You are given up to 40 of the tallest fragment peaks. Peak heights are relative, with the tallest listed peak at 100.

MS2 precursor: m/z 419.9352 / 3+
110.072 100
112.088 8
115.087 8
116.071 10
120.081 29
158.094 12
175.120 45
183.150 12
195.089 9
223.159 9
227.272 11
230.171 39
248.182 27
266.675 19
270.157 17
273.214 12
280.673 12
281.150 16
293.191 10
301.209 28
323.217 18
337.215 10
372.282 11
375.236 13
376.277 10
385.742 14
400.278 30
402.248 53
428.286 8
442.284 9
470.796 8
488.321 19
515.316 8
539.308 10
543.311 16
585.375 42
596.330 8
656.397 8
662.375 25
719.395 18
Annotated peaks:
- 112.088: immonium R-NH3
- 158.094: y1-NH3
- 175.120: y1
- 230.171: intact tag
- 280.673: b3²⁺
- 293.191: y5²⁺
- 337.215: b4²⁺
- 375.236: y3
- 385.742: b5²⁺
- 442.284: b6²⁺
- 488.321: y4
- 543.311: b3-NH3
- 585.375: y5
- 656.397: b4-NH3
Best hit: [TMT6plex]-RSSIPITVR (firm)
Molecular formula: C52[13C]4H101N16[15N]O15
Calculated mass: 1256.7768 Da
Precursor mass error: +5.6 ppm
Cleavages seen: 5 of 8
Neutral mass: 1256.784 Da

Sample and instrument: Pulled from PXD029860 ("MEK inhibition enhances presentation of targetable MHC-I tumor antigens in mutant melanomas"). The sample is from Homo sapiens. Recorded for this sample: strain: SK-MEL-28; material: melanoma cells. The proteins underwent trypsin digestion. The spectra come from Orbitrap Exploris 480, and fragmentation was by HCD.